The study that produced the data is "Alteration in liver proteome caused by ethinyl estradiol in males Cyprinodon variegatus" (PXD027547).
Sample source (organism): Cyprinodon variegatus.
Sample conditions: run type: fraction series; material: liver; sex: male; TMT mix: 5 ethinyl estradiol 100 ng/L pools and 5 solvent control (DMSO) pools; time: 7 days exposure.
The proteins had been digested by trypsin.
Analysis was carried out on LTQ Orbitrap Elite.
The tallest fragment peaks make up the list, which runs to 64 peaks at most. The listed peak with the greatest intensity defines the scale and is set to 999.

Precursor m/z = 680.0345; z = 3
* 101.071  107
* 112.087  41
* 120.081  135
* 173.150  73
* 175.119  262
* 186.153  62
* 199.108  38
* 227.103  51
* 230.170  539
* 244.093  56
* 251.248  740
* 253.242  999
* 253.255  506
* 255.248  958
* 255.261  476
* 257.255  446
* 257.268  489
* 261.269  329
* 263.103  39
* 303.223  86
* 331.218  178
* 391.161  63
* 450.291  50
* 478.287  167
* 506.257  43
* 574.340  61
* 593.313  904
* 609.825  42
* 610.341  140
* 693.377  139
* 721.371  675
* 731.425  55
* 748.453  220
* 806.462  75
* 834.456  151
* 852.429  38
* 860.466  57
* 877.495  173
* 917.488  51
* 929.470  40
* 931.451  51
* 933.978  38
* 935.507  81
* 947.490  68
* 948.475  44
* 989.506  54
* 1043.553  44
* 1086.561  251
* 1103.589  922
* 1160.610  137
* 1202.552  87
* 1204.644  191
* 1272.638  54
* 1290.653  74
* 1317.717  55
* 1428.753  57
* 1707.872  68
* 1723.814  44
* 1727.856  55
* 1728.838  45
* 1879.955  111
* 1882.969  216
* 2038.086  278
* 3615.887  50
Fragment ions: 175.119 y1, 748.453 y4, 877.495 y5, 1103.589 y7, 1204.644 y8, 1317.717 y9, 1707.872 y12, 331.218 b1, 478.287 b2, 593.313 b3, 721.371 b4, 834.456 b5, 935.507 b6, 1290.653 b9, 731.425 y4-NH3, 860.466 y5-NH3, 989.506 y6-NH3, 1086.561 y7-NH3, 1428.753 y10-NH3, 917.488 b6-H2O, 1272.638 b9-H2O, 303.223 a1, 450.291 a2, 693.377 a4, 806.462 a5, 2038.086 p, 391.161 int(FDQ), 574.340 int(ESK(tmt)), 101.071 immonium Q, 112.087 immonium R-NH3, 120.081 immonium F, 230.170 tag ion
Assignment: (tmt)-TFDQLTPEESK(tmt)ER
Estimated confidence: very strong
Mods: a TMT 6/10/11-plex tag on the N-terminus and a TMT 6/10/11-plex tag on K11; Formula: C83[13C]8H146N20[15N]2O30; Precursor error: +1.6 ppm; Share of listed intensity explained: 49%; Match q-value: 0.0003